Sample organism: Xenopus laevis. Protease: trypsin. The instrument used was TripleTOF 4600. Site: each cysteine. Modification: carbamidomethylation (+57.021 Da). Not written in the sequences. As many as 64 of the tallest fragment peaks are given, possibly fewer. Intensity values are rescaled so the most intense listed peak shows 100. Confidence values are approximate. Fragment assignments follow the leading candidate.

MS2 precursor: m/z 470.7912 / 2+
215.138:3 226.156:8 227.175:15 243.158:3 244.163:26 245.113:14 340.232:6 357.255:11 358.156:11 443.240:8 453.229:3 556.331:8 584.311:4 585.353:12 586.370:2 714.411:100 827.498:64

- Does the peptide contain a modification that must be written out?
  No modifications to list.

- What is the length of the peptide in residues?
  The peptide has 8 residues.

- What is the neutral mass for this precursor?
  Multiplying (m/z − 1.00728) by 2 gives a neutral mass of 939.568 Da.

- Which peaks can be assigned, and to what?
  y2-H2O at 226.16, b2 at 227.18, y2 at 244.16, y3 at 357.26, b4-H2O at 453.23, y5 at 585.35, y6 at 714.41, y7 at 827.50

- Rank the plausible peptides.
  {"ILEDLLPK": 0.99}

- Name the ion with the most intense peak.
  Peak m/z 714.411 -> y6: the last 6 residues (EDLLPK), charge 1+.